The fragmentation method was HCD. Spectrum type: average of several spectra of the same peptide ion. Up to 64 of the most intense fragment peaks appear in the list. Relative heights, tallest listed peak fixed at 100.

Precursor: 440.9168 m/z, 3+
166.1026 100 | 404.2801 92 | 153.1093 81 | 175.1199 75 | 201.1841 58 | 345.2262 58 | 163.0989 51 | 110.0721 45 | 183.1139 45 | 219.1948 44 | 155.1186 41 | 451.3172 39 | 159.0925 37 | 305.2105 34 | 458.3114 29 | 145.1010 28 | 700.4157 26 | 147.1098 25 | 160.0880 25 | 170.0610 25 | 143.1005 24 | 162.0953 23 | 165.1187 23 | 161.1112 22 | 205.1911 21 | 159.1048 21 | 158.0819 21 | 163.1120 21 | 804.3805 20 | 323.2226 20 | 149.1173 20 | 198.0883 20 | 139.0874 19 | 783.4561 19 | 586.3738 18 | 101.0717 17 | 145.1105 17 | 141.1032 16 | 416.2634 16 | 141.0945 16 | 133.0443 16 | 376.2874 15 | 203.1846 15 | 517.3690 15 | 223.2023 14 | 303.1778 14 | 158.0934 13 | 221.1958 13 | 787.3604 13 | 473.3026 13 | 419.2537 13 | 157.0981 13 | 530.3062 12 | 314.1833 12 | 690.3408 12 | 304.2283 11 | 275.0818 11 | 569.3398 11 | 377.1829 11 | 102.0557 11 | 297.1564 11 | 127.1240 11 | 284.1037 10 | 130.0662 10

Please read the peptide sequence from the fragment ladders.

Since the precursor at m/z 440.9168 has charge 3+, its neutral mass is 1319.729 Da.

We read the y series from the C-terminus, starting from water plus a proton (19.018):
y1 175.1199: +156.1021 = R
y2 303.1778: +128.0579 = Q
y3 416.2634: +113.0856 = L/I
y4 530.3062: +114.0428 = N
y ion 690.3408: +160.0346 = a gap (could be C + G, in either order)
y ion 804.3805: +114.0397 = N
Whole peptide (MH+) minus the last y ion: 516.36 = a gap (could be L/I + V, after taking off the terminal +304.21, in either order)

Reading from the N-terminal end, the b series starts at a proton (1.007):
b1 404.2801: +403.2728 = V with the terminal +304.21
b2 517.3690: +113.0889 = L/I

Combined: [iTRAQ8plex]-VLN<gap 160.0346>NLQR. These steps give only the mass of each gap. L = Leu or Ile.

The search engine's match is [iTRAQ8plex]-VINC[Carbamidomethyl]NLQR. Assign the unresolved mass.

160.0346 Da is C[Carbamidomethyl], whose residues add up to 160.031.
The whole peptide comes to 1319.729 Da, against 1319.729 measured.

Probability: 99%
Explained peaks: immonium Q 101.07 | immonium C(cam) 133.04 | y1-17 158.09 | y1 175.12 | y2 303.18 | cleaved tag 305.21 | a1 376.29 | b1 404.28 | y3 416.26 | b2 517.37 | y4 530.31 | y5 690.34 | y6-17 787.36 | y6 804.38